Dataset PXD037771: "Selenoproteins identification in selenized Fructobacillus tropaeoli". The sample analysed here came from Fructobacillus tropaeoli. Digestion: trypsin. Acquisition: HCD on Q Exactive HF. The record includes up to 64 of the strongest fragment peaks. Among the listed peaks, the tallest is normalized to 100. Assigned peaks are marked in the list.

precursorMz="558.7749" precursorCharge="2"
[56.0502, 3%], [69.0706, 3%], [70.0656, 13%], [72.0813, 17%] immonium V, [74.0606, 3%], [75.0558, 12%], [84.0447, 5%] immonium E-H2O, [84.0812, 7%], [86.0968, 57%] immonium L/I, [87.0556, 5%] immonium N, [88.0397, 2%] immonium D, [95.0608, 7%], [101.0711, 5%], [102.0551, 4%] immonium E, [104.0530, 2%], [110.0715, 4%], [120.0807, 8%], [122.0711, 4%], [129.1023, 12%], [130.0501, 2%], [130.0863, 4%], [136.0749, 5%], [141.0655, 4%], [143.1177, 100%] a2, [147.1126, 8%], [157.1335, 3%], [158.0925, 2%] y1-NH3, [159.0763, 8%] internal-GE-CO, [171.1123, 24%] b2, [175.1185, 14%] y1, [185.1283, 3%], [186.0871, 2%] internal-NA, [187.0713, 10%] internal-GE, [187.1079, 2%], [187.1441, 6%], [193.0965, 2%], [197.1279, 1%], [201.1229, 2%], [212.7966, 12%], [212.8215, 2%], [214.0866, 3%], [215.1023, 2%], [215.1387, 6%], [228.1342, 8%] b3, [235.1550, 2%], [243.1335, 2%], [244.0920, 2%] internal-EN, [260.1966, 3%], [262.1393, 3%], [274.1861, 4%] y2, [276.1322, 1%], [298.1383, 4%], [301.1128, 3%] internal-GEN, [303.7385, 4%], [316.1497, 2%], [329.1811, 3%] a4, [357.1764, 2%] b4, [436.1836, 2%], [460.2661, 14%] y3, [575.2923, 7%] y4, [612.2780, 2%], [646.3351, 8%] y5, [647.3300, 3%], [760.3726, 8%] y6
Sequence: GIGENADWVR
Est. probability: 99%
Not ruled out: none in contention
PTMs: none; Formula: C48H73N15O16; Calculated monoisotopic mass: 1115.5360 Da; Bonds covered: 8 of 9; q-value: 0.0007; Protein match: Acetate kinase (ackA, A0A3F3GYV1); Termini: one end was not made by the enzyme; Residues the ladder does not order: G1-I2